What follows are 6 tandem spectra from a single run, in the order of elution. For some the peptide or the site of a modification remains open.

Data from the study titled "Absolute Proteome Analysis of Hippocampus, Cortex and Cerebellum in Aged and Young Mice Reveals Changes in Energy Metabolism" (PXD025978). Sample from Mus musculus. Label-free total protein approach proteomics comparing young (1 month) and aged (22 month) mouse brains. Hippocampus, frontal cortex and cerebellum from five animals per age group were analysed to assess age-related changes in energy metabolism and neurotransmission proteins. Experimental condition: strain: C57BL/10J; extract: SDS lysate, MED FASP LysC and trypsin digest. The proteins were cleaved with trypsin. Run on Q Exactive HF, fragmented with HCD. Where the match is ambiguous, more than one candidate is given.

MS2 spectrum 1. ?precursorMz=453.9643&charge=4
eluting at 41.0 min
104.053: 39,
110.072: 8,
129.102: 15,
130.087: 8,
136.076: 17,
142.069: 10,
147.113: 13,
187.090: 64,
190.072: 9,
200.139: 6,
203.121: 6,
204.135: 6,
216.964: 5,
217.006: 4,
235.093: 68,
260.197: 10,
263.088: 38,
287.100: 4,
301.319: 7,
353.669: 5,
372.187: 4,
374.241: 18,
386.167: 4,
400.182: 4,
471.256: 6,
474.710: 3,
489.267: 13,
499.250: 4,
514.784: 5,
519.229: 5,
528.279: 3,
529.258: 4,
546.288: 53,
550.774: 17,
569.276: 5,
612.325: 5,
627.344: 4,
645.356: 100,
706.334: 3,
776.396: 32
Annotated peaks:
y(1): 147.113
y(2): 204.135
y(5): 569.276
y(6): 706.334
y(6)++: 353.669
y(9)++: 519.229
b(5): 612.325
y(1)-H2O: 129.102
y(1)-NH3: 130.087
y(8)-H2O++: 474.710
a(2): 200.139
imm. M: 104.053
imm. H: 110.072
imm. Y: 136.076
Possible identities: {"NIRNNYAEMHAYMGK at M+1": "high, 90%"}
Cleavages seen: 6 of 14

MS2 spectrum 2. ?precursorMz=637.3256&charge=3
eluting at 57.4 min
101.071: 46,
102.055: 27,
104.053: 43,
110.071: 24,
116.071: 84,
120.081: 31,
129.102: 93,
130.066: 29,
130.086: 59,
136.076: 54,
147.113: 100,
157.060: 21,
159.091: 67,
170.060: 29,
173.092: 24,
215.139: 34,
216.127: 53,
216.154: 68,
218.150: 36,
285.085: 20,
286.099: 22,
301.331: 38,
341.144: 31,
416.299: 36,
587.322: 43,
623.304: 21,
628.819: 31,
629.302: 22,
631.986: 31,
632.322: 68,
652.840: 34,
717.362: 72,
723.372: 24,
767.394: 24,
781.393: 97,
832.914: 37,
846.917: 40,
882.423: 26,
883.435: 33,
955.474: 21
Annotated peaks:
y(1): 147.113
y(2): 218.150
b(9)++: 587.322
b(10)++: 652.840
b(11)++: 717.362
b(12)++: 781.393
b(13)++: 846.917
b(14)++: 882.423
y(1)-H2O: 129.102
y(1)-NH3: 130.086
a(1): 101.071
imm. E: 102.055
imm. M: 104.053
imm. Y: 136.076
Possible identities: {"QRRLLYN[Deamidated]VEMEQMAK": "moderate, 80%", "another sequence or form": "very low, 20%"}

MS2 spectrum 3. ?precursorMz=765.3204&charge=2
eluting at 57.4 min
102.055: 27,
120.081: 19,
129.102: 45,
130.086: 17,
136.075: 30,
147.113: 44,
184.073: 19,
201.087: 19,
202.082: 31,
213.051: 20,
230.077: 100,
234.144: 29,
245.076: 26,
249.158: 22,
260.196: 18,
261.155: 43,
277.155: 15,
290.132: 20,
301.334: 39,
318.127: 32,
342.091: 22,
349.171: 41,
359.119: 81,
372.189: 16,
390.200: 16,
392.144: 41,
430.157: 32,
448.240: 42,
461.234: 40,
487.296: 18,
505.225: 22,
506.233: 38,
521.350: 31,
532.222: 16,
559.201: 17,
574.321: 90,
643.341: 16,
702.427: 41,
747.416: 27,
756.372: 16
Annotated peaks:
y(1): 147.113
y(2): 261.155
y(3): 390.200
y(4): 461.234
y(5): 574.321
b(2): 230.077
b(3): 359.119
b(4): 430.157
b(5): 559.201
y(1)-H2O: 129.102
y(1)-NH3: 130.086
y(3)-H2O: 372.189
b(2)-NH3: 213.051
b(3)-NH3: 342.091
a(2): 202.082
int(EA): 201.087
int(DE): 245.076
imm. E: 102.055
imm. Y: 136.075
Possible identities: {"NDEAEYVC[Dioxidation]IAENK": "high, 85%", "another sequence or form": "very low, 15%"}
Cleavages seen: 9 of 12

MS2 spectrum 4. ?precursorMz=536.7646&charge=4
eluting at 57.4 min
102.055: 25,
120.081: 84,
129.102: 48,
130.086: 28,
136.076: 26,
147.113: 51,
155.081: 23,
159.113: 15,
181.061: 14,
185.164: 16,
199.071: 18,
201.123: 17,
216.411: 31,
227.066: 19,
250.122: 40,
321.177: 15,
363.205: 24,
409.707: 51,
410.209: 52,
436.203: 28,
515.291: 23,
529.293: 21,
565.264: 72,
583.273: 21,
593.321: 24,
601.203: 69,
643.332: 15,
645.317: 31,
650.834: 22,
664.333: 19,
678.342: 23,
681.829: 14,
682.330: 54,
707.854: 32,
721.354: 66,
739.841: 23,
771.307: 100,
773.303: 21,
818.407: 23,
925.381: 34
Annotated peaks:
y(1): 147.113
y(3): 321.177
y(4): 436.203
y(5): 583.273
b(10)++: 529.293
b(11)++: 593.321
b(12)++: 650.834
b(13)++: 707.854
y(1)-H2O: 129.102
y(1)-NH3: 130.086
y(5)-H2O: 565.264
imm. F: 120.081
Possible identities: {"DGARSVTRTIQN[Deamidated]NFFDSSK": "high, 85%", "DGARSVTRTIQNN[Deamidated]FFDSSK": "very low, 5%"}
Cleavages seen: 8 of 18

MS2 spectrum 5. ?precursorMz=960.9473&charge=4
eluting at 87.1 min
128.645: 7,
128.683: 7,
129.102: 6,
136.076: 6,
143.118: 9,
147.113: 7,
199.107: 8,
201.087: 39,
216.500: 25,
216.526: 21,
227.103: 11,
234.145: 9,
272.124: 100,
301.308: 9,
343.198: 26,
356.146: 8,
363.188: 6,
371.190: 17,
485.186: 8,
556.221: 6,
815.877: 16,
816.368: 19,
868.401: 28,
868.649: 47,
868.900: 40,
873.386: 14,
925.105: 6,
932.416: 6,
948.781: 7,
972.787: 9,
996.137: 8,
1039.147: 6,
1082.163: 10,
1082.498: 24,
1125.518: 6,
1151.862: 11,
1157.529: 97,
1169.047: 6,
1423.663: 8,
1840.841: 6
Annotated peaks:
y(1): 147.113
y(2): 234.145
y(3): 363.188
y(8): 932.416
y(15)++: 815.877
y(16)++: 873.386
y(26)+++: 925.105
y(27)+++: 948.781
y(29)+++: 996.137
y(30)+++: 1039.147
y(31)+++: 1082.163
y(33)+++: 1157.529
b(2): 201.087
b(3): 272.124
b(4): 371.190
y(1)-H2O: 129.102
b(23)-H2O++: 1125.518
a(4): 343.198
int(PE-CO): 199.107
int(PE): 227.103
int(PEE): 356.146
int(PEEE): 485.186
int(PEEEA): 556.221
y(31)+++ 13C: 1082.498
Possible identities: {"AEAVPEEEAAASVATLERGVDN[Deamidated]GRAPDMAPEEVDESK": "low, 40%", "another sequence or form": "low, 60%"}

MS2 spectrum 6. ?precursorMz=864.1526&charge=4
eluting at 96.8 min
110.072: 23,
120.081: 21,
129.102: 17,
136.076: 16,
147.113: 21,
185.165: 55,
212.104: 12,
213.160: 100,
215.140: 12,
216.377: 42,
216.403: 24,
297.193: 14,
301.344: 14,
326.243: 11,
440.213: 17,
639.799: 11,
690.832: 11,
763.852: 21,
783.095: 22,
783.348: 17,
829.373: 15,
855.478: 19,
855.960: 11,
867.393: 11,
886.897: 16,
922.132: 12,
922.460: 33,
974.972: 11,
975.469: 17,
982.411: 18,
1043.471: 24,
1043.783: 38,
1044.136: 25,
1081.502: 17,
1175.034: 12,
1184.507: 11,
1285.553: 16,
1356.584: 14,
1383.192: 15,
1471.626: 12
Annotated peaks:
y(1): 147.113
y(7): 867.393
y(8): 982.411
y(9): 1081.502
y(10): 1184.507
y(11): 1285.553
y(12): 1356.584
y(13): 1471.626
y(28)+++: 1043.471
b(2): 213.160
b(3): 326.243
y(1)-H2O: 129.102
a(2): 185.165
int(PGG): 212.104
int(PGGID): 440.213
imm. H: 110.072
imm. F: 120.081
imm. Y: 136.076
Possible identities: {"LVIPGGIDTSTHFHQTFMN[Deamidated]ATCVDDFYHGTK": "moderate, 80%", "another sequence or form": "very low, 20%"}